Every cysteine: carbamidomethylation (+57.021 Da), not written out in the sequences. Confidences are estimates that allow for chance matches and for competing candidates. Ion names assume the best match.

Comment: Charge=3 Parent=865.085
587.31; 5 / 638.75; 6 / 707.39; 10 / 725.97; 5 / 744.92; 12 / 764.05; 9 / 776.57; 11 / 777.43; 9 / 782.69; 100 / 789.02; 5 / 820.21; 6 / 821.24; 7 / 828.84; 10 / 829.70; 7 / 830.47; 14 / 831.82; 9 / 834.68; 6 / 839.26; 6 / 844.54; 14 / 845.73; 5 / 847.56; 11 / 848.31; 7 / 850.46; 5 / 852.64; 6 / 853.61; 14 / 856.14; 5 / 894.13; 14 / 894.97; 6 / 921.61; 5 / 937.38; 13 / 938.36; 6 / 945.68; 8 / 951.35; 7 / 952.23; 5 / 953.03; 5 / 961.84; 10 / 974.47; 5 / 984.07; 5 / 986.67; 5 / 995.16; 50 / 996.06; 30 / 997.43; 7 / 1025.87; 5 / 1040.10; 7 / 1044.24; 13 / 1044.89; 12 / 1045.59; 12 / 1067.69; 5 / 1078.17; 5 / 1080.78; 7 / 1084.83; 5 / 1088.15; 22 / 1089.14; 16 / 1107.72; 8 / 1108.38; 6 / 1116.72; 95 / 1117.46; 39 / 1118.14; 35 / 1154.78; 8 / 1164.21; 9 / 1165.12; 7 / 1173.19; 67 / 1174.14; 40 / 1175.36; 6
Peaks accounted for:
m/z 937.38: y7
m/z 707.39: y11^2
m/z 764.05: y12^2 +I
m/z 894.13: y14^2 +FI
m/z 995.16: y16^2 +SD
m/z 1044.89: y17^2 +V
m/z 1088.15: y18^2 +S
m/z 1116.72: y19^2 +G
m/z 744.92: y19^3
m/z 1173.19: y20^2 +I
m/z 782.69: y20^3
m/z 828.84: b15^2
m/z 1107.72: y19-18^2
m/z 1164.21: y20-18^2
m/z 587.31: b6-18
m/z 938.36: y7+i
Proposed sequence: TFIGSVSDFIIHHSDCPVFVCR - 0.99
PTMs: only the fixed ones | Chemical formula: C116H173N31O33S2 | Calculated mass: 2592.2253 Da

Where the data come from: This sample is of Magallana gigas origin. Recorded for this sample: material: gill mitochondria; extract: phosphoprotein-enriched mitochondrial proteins. Protease for the digest: trypsin. Low-resolution MS/MS; allow 0.5 m/z on fragment masses.